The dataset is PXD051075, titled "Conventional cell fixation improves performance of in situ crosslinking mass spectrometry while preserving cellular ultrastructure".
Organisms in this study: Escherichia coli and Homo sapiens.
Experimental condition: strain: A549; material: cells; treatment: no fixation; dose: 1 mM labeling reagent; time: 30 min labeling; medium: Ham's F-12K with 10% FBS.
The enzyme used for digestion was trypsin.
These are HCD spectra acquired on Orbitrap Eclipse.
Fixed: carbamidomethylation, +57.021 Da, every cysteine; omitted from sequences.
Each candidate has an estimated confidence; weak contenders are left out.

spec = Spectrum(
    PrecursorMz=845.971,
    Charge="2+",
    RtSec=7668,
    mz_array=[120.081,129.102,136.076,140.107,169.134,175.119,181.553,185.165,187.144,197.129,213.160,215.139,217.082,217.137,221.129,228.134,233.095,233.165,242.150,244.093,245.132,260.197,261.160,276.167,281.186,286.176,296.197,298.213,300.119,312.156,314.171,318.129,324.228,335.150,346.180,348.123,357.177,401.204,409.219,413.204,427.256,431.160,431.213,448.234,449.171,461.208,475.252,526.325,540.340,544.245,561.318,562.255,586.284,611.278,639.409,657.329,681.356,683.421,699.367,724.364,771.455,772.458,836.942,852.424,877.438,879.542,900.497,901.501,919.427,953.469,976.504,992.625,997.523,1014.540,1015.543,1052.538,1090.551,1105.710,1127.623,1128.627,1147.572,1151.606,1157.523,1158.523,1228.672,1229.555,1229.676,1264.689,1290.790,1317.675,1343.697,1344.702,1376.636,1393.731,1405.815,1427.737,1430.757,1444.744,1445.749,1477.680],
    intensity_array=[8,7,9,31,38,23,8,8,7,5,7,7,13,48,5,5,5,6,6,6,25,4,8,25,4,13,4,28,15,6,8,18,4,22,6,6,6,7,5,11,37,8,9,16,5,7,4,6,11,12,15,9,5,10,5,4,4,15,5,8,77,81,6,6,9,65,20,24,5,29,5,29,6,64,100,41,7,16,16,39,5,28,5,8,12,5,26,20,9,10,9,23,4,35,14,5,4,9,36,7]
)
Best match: IK(prop)ELVVTQLGYDTR
Estimated probability: 90%
Modifications: propionylation on K2 | Molecular formula: C76H127N19O24 | Calculated monoisotopic mass: 1689.9301 Da | Intensity explained: 21% | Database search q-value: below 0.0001 | Neutral mass: 1689.927 Da | Stretches of unproven order: I1-K2, G10-D12
Explained peaks: immonium Y at 136.08; y1 at 175.12; y2 at 276.17; b2-NH3 at 281.19; b2 at 298.21; b3 at 427.26; K(prop)ELV internal at 526.33; b4 at 540.34; y5 at 611.28; b5 at 639.41; y6 at 724.36; y7 at 852.42; y8 at 953.47; y9 at 1052.54; y10 at 1151.61; y11 at 1264.69; y12 at 1393.73